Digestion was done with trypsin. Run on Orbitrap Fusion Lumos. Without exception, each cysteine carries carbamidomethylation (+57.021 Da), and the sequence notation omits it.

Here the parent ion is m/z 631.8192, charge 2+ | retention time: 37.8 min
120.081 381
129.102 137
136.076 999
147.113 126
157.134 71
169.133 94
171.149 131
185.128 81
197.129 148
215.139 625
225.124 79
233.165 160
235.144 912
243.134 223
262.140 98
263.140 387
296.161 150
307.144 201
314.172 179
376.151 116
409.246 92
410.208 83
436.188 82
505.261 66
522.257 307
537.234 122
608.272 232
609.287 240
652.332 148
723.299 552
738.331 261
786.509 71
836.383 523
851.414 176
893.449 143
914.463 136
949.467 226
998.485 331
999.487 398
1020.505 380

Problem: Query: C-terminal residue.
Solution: Lysine, i.e. K.

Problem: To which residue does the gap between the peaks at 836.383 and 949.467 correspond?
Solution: Delta = 113.084; match: leucine or isoleucine (L/I) (residue mass 113.084).

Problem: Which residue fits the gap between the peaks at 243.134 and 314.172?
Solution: The spacing of 71.038 matches alanine (A), whose residue mass is 71.037.

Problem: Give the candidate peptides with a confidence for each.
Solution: EIALLDATECK
Chance of being right: 99%

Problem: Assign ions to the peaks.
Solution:
- 129.102: y1-H2O
- 147.113: y1
- 215.139: a2
- 225.124: b2-H2O
- 243.134: b2
- 296.161: b3-H2O
- 307.144: y2
- 314.172: b3
- 409.246: b4-H2O
- 436.188: y3
- 537.234: y4
- 608.272: y5
- 723.299: y6
- 836.383: y7
- 949.467: y8
- 1020.505: y9
Another precursor seems to contribute: YVFIESPYDK, 2+, precursor 630.81. Ions: y2 262.140, b2 263.140, b3 410.208, y4 522.257, y5 609.287, b5 652.332, y6 738.331, y7 851.414, y8 998.485, b8 999.487